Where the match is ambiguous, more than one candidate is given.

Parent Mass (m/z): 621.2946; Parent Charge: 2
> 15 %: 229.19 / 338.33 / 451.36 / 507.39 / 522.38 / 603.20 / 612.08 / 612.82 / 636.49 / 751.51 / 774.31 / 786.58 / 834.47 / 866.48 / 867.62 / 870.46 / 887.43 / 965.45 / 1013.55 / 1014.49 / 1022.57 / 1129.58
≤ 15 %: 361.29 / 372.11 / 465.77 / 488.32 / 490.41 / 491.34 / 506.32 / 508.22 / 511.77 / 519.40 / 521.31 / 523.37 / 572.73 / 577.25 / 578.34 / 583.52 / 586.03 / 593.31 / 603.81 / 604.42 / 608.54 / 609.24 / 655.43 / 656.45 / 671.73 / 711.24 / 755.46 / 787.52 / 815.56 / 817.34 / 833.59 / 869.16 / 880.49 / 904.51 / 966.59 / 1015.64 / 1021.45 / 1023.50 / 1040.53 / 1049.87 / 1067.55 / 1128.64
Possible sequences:
  IDFDDNALYR 0.99
Mods: none; Elemental formula: C55H80N14O19; Error: +1.8 ppm; Matched intensity: 44%; Cleavages seen: 9 of 9; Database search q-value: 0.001
Matched peaks: y2 at 338.33, y3 at 451.36, y4 at 522.38, y5 at 636.49, y6 at 751.51, y7 at 866.48, y8 at 1013.55, y8++ at 507.39, y9 at 1128.64, b2 at 229.19, b4 at 491.34, b8 at 904.51, b9 at 1067.55, b7-NH3 at 774.31, b8-NH3 at 887.43, parent-H2O++ at 612.08, y4 iso1 at 523.37, y7 iso1 at 867.62

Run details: The study covers Bathymodiolus thermophilus and Bathymodiolus azoricus. Sample details: material: gill tissue. Proteolysis was carried out with trypsin. Low-resolution MS/MS; allow 0.5 m/z on fragment masses.